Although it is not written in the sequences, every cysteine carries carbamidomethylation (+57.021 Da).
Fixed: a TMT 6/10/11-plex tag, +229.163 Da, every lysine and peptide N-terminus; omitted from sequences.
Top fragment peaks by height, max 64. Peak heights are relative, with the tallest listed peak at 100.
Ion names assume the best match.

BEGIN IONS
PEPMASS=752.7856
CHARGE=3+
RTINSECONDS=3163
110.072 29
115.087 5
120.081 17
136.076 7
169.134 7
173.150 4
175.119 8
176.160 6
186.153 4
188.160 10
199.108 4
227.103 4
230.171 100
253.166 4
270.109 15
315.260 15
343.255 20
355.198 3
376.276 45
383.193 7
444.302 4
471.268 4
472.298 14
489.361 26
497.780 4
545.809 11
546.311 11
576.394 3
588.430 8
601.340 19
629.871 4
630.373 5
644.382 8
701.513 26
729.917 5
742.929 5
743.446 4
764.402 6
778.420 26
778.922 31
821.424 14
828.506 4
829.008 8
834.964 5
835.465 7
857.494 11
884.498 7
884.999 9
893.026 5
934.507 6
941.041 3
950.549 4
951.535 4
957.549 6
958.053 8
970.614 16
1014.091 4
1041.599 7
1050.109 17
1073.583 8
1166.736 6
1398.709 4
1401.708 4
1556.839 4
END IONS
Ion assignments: {"immonium Y": 136.076, "cleaved tag": 230.171, "int(PGD)": 270.109, "a1+": 315.260, "b1+": 343.255, "y1+": 376.276, "int(PGDL)": 383.193, "a2+": 444.302, "b2+": 472.298, "y2+": 489.361, "b7++": 545.809, "b7++ isotope": 546.311, "y3+": 588.430, "b3+": 601.340, "y4+": 701.513, "b4+": 764.402, "b12++": 778.420, "b12++ isotope": 778.922, "b5+": 821.424, "y13++": 828.506, "b13++": 834.964, "b13++ isotope": 835.465, "b14++": 884.498, "b14++ isotope": 884.999, "y14++": 893.026, "b6+": 934.507, "b15++": 941.041, "y15++": 957.549, "y15++ isotope": 958.053, "y7+": 970.614, "b7-NH3+": 1073.583, "y9+": 1166.736}
Proposed peptides:
- IEEYGLRPVPGDLVLK [0.99]
PTMs: only the fixed ones
Formula: C99[13C]8H176N22[15N]2O28
Monoisotopic mass: 2255.3295 Da
Precursor error: +2.4 ppm
Explained intensity: 70%
Bond coverage: 12 of 15
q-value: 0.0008
Precursor neutral mass: 2255.335 Da

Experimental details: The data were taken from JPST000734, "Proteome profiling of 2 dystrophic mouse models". Biological source: Mus musculus. Recorded for this sample: strain: C57BL/6 background; material: tibialis anterior muscle; health: mixed: healthy and Duchenne muscular dystrophy models; time: 16 weeks of age; multiplexed genotypes: wild type, mdx, mdx52 (3 mice each); fraction: IEF fraction 56. The sample was digested using trypsin. Peptides were fragmented with HCD and the spectra were recorded on Q Exactive.